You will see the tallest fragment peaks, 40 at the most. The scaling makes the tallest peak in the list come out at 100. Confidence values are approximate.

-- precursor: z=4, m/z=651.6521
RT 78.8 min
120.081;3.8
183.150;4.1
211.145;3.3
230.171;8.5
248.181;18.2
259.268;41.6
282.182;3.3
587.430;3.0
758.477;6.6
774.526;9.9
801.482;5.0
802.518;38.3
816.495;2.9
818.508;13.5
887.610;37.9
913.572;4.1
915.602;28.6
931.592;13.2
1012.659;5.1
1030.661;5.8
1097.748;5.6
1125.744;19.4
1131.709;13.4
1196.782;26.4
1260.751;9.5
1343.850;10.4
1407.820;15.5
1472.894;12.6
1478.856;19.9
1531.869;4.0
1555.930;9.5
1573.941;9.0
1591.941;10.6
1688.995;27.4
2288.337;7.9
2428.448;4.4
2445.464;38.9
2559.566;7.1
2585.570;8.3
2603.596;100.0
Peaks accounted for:
120.081,Imm-F
183.150,internal LP-CO
211.145,internal LP
230.171,whole tag
282.182,internal PLA
587.430,b1
774.526,a3
801.482,y6-NH3
802.518,b3
818.508,y6
887.610,a4
915.602,b4
931.592,y7
1012.659,b5
1030.661,y8
1097.748,a6
1125.744,b6
1131.709,y9
1196.782,b7
1260.751,y10
1343.850,b8
1407.820,y11
1472.894,b9
1478.856,y12
1555.930,b10-H2O
1573.941,b10
1591.941,y13
1688.995,y14
2603.596,precursor
Top candidate: [+229.1629]-K[+229.1629]TNLPLAFETVIGAGTK[+229.1629]R
Est. probability: 99%
Formula: C110[13C]12H206N27[15N]3O31; Mass error: +0.5 ppm; Backbone bonds with an ion: 11 of 17; Source protein: Uncharacterized protein YfkD (yfkD, O34579); Organism: Bacillus subtilis; Residues the ladder does not order: T2-N3, G13-R18

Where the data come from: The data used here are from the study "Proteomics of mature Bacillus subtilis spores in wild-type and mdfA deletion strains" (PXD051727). This sample is of Bacillus subtilis PY79 origin. Recorded for this sample: strain: PY79; material: mature spores; extract: high pH reversed-phase peptide fraction; fraction: 8. Cleavage enzyme: trypsin. MS/MS acquired on Orbitrap Fusion.